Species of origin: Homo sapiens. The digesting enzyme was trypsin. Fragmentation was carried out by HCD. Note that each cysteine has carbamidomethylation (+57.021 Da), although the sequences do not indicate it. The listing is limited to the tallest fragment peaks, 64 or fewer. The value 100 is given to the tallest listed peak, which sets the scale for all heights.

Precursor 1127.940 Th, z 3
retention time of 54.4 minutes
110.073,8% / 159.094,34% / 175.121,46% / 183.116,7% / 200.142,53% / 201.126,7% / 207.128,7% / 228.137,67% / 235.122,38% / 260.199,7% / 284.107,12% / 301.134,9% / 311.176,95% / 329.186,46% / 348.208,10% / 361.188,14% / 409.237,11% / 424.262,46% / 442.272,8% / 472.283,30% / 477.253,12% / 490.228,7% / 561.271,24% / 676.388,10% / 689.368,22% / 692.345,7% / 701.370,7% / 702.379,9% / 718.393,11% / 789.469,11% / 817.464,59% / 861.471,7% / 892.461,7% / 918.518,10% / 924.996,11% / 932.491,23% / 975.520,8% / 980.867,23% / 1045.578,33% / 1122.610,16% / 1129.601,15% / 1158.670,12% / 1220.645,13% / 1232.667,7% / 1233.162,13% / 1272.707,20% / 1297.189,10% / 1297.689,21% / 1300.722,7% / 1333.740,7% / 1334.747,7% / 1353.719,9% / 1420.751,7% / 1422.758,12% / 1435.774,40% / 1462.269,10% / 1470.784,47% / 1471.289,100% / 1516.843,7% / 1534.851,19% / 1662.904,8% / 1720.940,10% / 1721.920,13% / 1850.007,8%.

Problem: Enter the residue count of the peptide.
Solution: Peptide length = 29 residues.

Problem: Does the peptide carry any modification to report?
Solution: No, there is none to report.

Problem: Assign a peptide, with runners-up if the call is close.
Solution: NITLPHLESQSLSIQWVYNILDKKAEADR (prob. 99%)

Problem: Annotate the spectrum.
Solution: 175.121 (y1 +R), 361.188 (y3 +AD), 490.228 (y4 +E), 561.271 (y5 +A), 689.368 (y6 +K), 817.464 (y7 +K), 409.237 (y7 2+), 932.491 (y8 +D), 1045.578 (y9 +L), 1158.670 (y10 +I), 1272.707 (y11 +N), 1435.774 (y12 +Y), 718.393 (y12 2+), 1534.851 (y13 +V), 1720.940 (y14 +W), 924.996 (y15 2+ +Q), 1232.667 (y21 2+), 1297.189 (y22 2+ +E), 1353.719 (y23 2+ +L), 1470.784 (y25 2+ +PH), 228.137 (b2 +NI), 329.186 (b3 +T), 442.272 (b4 +L), 676.388 (b6 +PH), 789.469 (b7 +L), 918.518 (b8 +E), 1220.645 (b11 +SQS), 1333.740 (b12 +L), 1420.751 (b13 +S), 1462.269 (y25-NH3 2+), 311.176 (b3-H2O), 424.262 (b4-H2O), 702.379 (b13-NH3 2+), 200.142 (a2), 183.116 (internal SL-H2O), 201.126 (internal SL), 207.128 (internal PH-CO), 235.122 (internal PH), 348.208 (internal LPH), 477.253 (internal PHLE), 692.345 (internal PHLESQ), 110.073 (imm. H), 159.094 (imm. W), 1233.162 (y21 2+ 13C), 1297.689 (y22 2+ 13C), 1334.747 (b12 13C), 1471.289 (y25 2+ 13C)

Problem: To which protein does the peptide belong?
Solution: m7GpppX diphosphatase (DCPS, Q96C86), residues 160 to 188.